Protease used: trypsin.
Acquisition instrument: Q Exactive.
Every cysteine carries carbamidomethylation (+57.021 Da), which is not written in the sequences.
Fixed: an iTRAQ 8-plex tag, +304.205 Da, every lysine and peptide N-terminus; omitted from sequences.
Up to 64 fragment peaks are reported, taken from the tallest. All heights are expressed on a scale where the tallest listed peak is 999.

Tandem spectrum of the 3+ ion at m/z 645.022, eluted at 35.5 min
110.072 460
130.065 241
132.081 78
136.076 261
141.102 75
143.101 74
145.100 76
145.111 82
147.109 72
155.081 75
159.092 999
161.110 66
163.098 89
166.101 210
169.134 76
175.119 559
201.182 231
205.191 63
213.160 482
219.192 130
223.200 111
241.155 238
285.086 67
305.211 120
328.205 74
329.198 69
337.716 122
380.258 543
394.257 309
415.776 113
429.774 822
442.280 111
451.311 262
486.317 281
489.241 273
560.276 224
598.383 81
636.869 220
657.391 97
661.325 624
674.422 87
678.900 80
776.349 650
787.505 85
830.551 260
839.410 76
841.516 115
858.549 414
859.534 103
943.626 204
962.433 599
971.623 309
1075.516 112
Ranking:
  RVNLAIWDTAGQER (99%)
Modifications: only the fixed ones
Calculated mass: 1932.0484 Da
Share of listed intensity explained: 62%
Backbone bonds with an ion: 9 of 13
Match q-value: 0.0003
Precursor neutral mass: 1932.044 Da
Residues the ladder does not order: R1-N3, G11-E13
Peak identities: y1+ (175.12); y4+ (489.24); y5+ (560.28); y6+ (661.33); y7+ (776.35); y8+ (962.43); y9+ (1075.52); b3+ (674.42); b3++ (337.72); b4+ (787.51); b4++ (394.26); b5+ (858.55); b5++ (429.77); b6+ (971.62); b6++ (486.32); b8++ (636.87); b3-NH3+ (657.39); b3-NH3++ (329.20); b5-NH3+ (841.52); a5+ (830.55); a6+ (943.63); imm(W) (159.09); whole tag (305.21)